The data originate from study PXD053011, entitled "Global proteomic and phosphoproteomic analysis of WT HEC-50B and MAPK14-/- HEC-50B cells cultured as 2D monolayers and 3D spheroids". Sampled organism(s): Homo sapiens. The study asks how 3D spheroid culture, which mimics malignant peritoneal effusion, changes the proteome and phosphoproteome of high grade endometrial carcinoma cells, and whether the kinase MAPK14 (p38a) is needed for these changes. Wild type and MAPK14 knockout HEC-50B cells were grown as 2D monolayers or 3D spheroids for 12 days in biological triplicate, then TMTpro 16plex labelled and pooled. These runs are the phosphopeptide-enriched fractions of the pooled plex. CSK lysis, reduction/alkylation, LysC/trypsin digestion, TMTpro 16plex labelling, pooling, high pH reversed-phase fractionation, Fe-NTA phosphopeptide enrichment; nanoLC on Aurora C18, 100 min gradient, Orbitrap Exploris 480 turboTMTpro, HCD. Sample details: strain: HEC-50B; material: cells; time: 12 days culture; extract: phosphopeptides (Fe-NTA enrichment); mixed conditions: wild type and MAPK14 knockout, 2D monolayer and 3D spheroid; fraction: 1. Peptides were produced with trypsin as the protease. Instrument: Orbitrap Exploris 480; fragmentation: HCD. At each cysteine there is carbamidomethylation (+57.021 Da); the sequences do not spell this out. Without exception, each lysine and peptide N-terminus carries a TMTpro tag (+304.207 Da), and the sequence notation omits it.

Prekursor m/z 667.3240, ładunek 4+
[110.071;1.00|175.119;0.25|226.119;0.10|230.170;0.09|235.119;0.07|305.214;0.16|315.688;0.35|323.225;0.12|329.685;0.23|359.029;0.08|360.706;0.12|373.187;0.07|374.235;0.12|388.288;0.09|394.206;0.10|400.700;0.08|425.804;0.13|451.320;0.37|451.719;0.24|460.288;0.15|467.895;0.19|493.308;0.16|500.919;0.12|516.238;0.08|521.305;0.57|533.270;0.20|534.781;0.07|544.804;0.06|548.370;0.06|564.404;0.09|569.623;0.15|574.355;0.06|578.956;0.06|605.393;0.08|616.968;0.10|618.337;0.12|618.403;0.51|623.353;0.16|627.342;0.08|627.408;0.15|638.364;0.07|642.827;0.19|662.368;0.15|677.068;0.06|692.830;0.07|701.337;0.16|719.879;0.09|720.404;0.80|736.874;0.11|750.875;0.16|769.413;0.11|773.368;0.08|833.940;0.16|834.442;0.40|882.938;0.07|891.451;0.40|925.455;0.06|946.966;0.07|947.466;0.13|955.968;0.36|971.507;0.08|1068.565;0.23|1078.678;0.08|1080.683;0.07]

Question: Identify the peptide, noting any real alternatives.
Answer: S[Phospho]FHEDEVDRVPHNPYATLR - near certain

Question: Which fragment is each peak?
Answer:
110.071: H immonium
175.119: y1
235.119: internal-PH
305.214: cleaved tag
329.685: b3-H3PO4++
360.706: y6++
394.206: b4-H3PO4++
451.719: b5-H3PO4++
460.288: y4
516.238: b6-H3PO4++
521.305: b2-H3PO4
534.781: y9++
623.353: y5
642.827: parent-H3PO4++++
662.368: y11++
701.337: b9-H3PO4++
719.879: y12++
720.404: y6
750.875: b10-H3PO4++
769.413: y13++
833.940: y14++
834.442: y7
882.938: y15-NH3++
891.451: y15++
946.966: y16-H2O++
947.466: y16-NH3++
955.968: y16++
971.507: y8
1068.565: y9

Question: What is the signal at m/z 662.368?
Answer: For m/z 662.368, the assignment is y11++: the last 11 residues (RVPHNPYATLR), charge 2+.